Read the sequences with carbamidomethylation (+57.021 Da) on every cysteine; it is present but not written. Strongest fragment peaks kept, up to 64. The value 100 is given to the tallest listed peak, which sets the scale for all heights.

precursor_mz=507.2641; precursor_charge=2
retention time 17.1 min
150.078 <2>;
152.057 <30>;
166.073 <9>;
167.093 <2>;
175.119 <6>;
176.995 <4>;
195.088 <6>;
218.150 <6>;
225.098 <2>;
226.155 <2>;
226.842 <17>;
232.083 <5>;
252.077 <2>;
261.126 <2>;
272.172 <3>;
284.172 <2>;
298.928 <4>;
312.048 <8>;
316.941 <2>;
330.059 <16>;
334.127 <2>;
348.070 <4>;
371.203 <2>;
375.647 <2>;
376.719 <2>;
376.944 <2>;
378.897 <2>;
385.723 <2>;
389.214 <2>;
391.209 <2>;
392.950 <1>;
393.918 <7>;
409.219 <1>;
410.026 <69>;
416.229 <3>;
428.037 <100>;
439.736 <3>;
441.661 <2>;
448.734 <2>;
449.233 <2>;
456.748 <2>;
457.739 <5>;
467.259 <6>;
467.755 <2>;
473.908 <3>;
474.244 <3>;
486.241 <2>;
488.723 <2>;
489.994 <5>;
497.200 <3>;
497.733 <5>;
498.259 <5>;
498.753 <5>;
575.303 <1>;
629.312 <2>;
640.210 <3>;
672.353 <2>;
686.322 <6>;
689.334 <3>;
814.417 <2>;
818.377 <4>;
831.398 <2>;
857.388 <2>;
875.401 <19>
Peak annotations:
y1: 175.119
y5: 629.312
y6: 686.322
y7: 814.417
precursor-H2O 2+: 498.259
precursor-NH3 2+: 498.753
Putative peptide: QAKGYYGAR
Conf.: 90%
Modified residues: none
Formula: C45H68N14O13
Calculated monoisotopic mass: 1012.5090 Da
Error: +4.6 ppm
Intensity explained: 6%
Bonds covered: 4 of 8

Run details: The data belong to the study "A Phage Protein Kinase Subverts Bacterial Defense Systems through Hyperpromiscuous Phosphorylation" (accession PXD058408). The biological source of the sample is Escherichia coli. Conditions of this sample: material: cells. Protein cleavage by trypsin. MS2 fragmentation method: HCD.